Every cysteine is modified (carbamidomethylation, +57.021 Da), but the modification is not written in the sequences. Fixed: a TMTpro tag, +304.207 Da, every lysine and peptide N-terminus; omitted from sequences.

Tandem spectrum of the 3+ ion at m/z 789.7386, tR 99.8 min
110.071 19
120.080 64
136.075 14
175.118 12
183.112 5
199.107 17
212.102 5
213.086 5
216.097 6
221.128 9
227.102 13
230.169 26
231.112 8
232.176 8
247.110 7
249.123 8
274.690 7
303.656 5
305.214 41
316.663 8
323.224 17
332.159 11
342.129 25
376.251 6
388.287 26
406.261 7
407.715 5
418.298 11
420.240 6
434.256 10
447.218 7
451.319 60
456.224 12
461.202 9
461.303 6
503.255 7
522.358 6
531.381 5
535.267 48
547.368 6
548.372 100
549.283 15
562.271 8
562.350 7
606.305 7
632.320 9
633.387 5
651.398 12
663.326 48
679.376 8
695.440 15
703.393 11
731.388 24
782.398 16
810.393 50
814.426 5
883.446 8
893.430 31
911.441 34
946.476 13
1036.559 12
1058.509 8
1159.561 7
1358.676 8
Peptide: EDGGFTFTATPEDFPK (very strong)
Elemental formula: C96[13C]14H161N19[15N]4O34; Calculated monoisotopic mass: 2366.1927 Da; Error: +0.5 ppm; Share of listed intensity explained: 60%; Bonds covered: 12 of 15; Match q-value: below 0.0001; Source protein: Transducin beta-like protein 2 (Tbl2, Q9R099); Taxon: Mus musculus; Neutral mass: 2366.194 Da
Identified fragments: [(451.319, "y1 +K"), (548.372, "y2 +P"), (274.690, "y2++"), (695.440, "y3 +F"), (1036.559, "y6 +PED"), (434.256, "b1 +E"), (549.283, "b2 +D"), (606.305, "b3 +G"), (663.326, "b4 +G"), (810.393, "b5 +F"), (911.441, "b6 +T"), (1058.509, "b7 +F"), (1159.561, "b8 +T"), (893.430, "b6-H2O"), (406.261, "a1"), (782.398, "a5"), (883.446, "a6"), (199.107, "int TP"), (221.128, "int FT-CO"), (227.102, "int PE"), (231.112, "int FT-H2O"), (249.123, "int FT"), (342.129, "int PED"), (120.080, "imm F"), (305.214, "intact tag")]

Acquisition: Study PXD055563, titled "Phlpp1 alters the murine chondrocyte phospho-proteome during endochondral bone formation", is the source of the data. Sample species: Mus musculus. Sample conditions: material: chondrocytes; extract: total protein (unenriched); fraction: 09. The peptides result from digestion with trypsin. Tandem mass spectra were obtained on Orbitrap Fusion Lumos.